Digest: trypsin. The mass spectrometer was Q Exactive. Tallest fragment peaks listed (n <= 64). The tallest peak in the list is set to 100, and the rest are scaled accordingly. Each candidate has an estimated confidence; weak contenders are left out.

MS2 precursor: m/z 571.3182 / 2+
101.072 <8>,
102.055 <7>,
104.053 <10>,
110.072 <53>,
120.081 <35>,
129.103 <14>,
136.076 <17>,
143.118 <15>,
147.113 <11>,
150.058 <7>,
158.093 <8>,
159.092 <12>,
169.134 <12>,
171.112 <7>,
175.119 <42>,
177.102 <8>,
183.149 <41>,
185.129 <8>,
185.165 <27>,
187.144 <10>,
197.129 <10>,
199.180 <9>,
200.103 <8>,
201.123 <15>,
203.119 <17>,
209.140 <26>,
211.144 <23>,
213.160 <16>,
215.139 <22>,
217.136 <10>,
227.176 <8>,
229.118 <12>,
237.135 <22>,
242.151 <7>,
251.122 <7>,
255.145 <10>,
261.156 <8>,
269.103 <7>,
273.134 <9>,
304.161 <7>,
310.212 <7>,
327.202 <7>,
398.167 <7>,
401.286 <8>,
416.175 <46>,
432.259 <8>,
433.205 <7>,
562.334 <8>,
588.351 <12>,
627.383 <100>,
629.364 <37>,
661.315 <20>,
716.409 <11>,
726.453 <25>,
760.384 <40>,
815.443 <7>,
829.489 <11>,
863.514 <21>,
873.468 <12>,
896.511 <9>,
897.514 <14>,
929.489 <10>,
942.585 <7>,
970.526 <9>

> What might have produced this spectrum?
FMHVPELIR - 90%

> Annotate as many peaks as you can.
175.12 -> y1, 401.29 -> y3, 627.38 -> y5, 726.45 -> y6, 863.51 -> y7, 432.26 -> y7 2+, 416.18 -> b3, 158.09 -> y1-NH3, 398.17 -> b3-H2O, 251.12 -> a2, 102.06 -> imm. E, 104.05 -> imm. M, 110.07 -> imm. H, 120.08 -> imm. F

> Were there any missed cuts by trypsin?
There are none.